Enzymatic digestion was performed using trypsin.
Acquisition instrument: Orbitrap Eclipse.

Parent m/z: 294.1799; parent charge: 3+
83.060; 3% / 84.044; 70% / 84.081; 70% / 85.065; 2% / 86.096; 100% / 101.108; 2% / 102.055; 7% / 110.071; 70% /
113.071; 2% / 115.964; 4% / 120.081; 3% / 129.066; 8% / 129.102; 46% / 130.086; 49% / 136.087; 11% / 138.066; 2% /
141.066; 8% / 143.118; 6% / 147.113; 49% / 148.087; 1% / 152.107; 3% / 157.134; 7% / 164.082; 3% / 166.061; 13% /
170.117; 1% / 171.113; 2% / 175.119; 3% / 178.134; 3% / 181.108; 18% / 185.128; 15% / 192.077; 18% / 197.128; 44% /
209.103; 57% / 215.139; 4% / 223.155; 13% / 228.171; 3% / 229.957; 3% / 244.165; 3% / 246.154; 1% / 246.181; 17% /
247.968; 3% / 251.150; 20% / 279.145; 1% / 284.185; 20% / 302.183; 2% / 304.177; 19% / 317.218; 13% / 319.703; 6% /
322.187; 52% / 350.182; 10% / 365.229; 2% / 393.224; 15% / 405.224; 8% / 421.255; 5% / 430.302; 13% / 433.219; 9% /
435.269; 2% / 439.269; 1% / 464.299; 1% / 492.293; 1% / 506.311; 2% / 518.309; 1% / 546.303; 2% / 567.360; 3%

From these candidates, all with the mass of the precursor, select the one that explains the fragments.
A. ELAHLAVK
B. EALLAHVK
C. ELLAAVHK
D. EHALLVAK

Candidate A, ELAHLAVK.

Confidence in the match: 99%
Annotation:
- immonium L/I, 86.10
- immonium K-NH3, 84.08
- immonium H, 110.07
- immonium E-H2O, 84.04
- int(LAH), 322.19
- y1-NH3, 130.09
- y1, 147.11
- y1-H2O, 129.10
- y5(2+), 284.19
- y2, 246.18
- int(AHLA), 393.22
- y3, 317.22
- y4, 430.30
- b4-H2O, 433.22
- a1, 102.06
- y6(2+), 319.70
- int(HLAV), 421.26
- a2, 215.14
- y2-H2O, 228.17
- y5, 567.36
- immonium K, 101.11
- int(LAHL), 435.27
- b5-H2O, 546.30